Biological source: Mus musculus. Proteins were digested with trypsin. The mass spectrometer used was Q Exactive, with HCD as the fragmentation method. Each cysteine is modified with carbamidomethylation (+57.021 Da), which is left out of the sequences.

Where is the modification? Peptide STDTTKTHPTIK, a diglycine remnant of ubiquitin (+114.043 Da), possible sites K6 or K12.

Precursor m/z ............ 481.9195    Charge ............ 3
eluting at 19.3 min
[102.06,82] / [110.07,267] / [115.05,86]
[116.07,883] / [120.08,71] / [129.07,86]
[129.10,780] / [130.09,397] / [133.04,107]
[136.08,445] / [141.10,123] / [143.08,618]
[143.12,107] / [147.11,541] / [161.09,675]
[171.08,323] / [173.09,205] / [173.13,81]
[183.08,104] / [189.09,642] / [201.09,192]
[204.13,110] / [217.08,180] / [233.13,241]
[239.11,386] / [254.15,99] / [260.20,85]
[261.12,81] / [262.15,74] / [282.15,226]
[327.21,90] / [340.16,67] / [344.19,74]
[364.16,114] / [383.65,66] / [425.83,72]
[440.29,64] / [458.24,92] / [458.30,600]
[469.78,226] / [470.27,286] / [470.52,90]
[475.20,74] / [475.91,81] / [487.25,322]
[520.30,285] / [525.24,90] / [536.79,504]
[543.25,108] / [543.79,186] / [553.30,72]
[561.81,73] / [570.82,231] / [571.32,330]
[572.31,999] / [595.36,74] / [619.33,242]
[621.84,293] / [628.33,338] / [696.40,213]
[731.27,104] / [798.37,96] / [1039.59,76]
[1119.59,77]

site: K6 | peptide: STDTTK(+114.04)THPTIK. The signal assigned to y1 at 147.11, y4 at 458.30 and y6 at 696.40 is compatible with K6 and not with K12.

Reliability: 99%
What each peak is: {"Imm-H": 110.07, "y1-H2O": 129.10, "y1-NH3": 130.09, "y1": 147.11, "a2": 161.09, "b2-H2O": 171.08, "b2": 189.09, "y2": 260.20, "y4-H2O": 440.29, "y4": 458.30, "y7++": 469.78, "precursor-H2O+++": 475.91, "y8++": 520.30, "y9-H2O++": 561.81, "y9++": 570.82, "y5": 595.36, "y10-H2O++": 619.33, "y10++": 628.33, "y6": 696.40, "y8": 1039.59}